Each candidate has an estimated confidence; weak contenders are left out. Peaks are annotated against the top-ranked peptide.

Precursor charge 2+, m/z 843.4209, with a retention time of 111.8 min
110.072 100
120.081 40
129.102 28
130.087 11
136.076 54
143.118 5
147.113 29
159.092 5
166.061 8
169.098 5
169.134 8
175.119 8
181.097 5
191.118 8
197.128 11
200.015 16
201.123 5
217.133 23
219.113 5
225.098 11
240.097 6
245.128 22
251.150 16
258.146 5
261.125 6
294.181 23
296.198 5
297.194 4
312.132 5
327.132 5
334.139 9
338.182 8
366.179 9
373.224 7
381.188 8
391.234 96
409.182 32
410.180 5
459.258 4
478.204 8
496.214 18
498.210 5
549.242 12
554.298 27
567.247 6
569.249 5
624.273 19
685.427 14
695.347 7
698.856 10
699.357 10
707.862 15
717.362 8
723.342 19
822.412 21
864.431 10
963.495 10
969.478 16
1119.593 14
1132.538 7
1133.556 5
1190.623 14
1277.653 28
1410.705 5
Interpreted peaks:
mz,ion
147.113,y1
294.181,y2
391.234,y3
554.298,y4
717.362,y5
864.431,y6
963.495,y7
1119.593,y9
1190.623,y10
1277.653,y11
707.862,y12++
409.182,b3
496.214,b4
567.247,b5
624.273,b6
723.342,b7
822.412,b8
969.478,b9
1132.538,b10
129.102,y1-H2O
130.087,y1-NH3
373.224,y3-H2O
698.856,y12-H2O++
699.357,y12-NH3++
478.204,b4-H2O
549.242,b5-H2O
381.188,a3
695.347,a7
217.133,int. PF-CO
225.098,int. HS
245.128,int. PF
251.150,int. IH
261.125,int. YP
327.132,int. YY
338.182,int. IHS
110.072,imm(H)
120.081,imm(F)
136.076,imm(Y)
Interpretation: [Carbamyl]-DIHSAGVVFYYPFK [very likely]
Modified residues: carbamylation on the N-terminus
Monoisotopic mass: 1684.8249 Da
Intensity explained: 82%
Cleavages seen: 12 of 13
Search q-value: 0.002
Order not fixed by the main ion series: D1-I2

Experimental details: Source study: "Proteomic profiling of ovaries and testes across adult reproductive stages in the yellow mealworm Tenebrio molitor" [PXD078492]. Organism: Tenebrio molitor. Experimental condition: material: ovary; time: 1 days post-eclosion. Peptides were produced with trypsin as the protease. The instrument in this experiment was Q Exactive HF; ions were fragmented by HCD.